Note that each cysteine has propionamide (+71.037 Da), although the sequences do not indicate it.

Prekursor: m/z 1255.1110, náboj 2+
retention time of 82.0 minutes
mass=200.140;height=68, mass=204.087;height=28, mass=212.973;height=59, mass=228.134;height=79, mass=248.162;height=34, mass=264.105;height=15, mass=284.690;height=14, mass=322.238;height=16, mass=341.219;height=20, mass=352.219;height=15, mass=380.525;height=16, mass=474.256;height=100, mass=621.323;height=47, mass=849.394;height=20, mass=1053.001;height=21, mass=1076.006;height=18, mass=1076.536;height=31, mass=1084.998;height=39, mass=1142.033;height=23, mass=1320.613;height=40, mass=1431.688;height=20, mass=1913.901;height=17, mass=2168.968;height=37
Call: NIIPFDQM[+15.9949]TIEDLNEVFPETK
Match confidence: 90%
PTMs: oxidation on M8; Molecular formula: C112H173N25O38S; Theoretical neutral mass: 2508.2094 Da; Precursor error: -0.8 ppm; Matched intensity: 65%; Bonds covered: 6 of 20; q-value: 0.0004; Taxon: Bos taurus; Measured neutral mass: 2508.207 Da; Order not shown by the fragments: N1-I2, P4-I10, E11-V16, P18-E19, T20-K21
Assignments: 474.256 -> y4 | 228.134 -> b2 | 200.140 -> a2 | 621.323 -> y5 | 1320.613 -> y11 | 1084.998 -> y18++ | 2168.968 -> y18 | 248.162 -> y2 | 1053.001 -> y18-CH4SO++ | 341.219 -> b3 | 1076.006 -> y18-H2O++

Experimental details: The origin of the sample is Bos taurus. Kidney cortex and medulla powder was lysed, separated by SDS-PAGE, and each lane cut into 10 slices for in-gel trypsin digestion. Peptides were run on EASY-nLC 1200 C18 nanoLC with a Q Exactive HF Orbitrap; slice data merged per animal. Sample details: strain: German Holstein; material: kidney cortex and medulla; medium: total mixed ration, 15% crude protein. The protein sample was treated with trypsin for digestion. Mass spectrometer: Q Exactive HF.